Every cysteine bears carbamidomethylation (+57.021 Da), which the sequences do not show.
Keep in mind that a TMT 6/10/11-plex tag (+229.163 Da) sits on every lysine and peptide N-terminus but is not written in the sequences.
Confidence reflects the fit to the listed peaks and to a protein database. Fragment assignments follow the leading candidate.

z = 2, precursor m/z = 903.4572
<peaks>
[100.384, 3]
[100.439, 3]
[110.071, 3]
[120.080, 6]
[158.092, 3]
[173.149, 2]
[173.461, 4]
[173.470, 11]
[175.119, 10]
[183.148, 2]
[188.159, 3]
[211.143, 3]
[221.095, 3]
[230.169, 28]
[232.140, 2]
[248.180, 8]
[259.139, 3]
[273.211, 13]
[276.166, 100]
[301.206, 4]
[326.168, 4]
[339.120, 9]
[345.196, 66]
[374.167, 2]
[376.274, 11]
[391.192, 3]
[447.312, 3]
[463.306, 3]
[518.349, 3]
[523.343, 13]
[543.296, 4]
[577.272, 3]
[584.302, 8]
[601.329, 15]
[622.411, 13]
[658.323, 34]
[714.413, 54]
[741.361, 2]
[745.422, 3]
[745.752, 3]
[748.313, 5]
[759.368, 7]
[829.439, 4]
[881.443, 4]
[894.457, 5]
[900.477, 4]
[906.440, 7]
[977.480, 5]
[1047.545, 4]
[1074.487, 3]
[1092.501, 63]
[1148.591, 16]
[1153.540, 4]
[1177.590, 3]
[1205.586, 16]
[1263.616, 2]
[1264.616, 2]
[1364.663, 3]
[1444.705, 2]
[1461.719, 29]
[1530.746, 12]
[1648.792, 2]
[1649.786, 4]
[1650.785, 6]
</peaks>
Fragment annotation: 175.12 y1 +R, 276.17 y2 +T, 391.19 y3 +D, 601.33 y5 +PL, 714.41 y6 +I, 829.44 y7 +D, 900.48 y8 +A, 1047.55 y9 +F, 1148.59 y10 +T, 1263.62 y11 +D, 1364.66 y12 +T, 1461.72 y13 +P, 345.20 b1 +D, 543.30 b3 +PT, 658.32 b4 +D, 759.37 b5 +T, 906.44 b6 +F, 977.48 b7 +A, 1092.50 b8 +D, 1205.59 b9 +I, 1530.75 b12 +PLD, 158.09 y1-NH3, 259.14 y2-NH3, 374.17 y3-NH3, 584.30 y5-NH3, 741.36 b5-H2O, 1074.49 b8-H2O, 1177.59 a9, 894.46 prec-H2O^2+, 183.15 int(IP-CO), 211.14 int(IP), 326.17 int(DIP), 120.08 Imm-F, 230.17 intact tag, 1264.62 y11 13C
Sequences that fit:
  DPTDTFADIPLDTR (prob. 0.99)
Molecular formula: C76[13C]4H125N18[15N]O28 | Explained intensity: 78% | Backbone bonds with an ion: 12 of 13 | Neutral mass: 1804.900 Da

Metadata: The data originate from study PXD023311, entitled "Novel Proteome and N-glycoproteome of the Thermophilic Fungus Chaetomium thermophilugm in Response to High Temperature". Sample source (organism): Thermochaetoides thermophila. Recorded for this sample: strain: CGMCC 3.17990; material: mycelium; medium: CCM medium; time: 3 days growth; temperature: 30, 50 and 55 °C mixed in one TMT set; fraction: 5. Cleaved with trypsin. Fragmentation was carried out by HCD, with Q Exactive Plus as the instrument.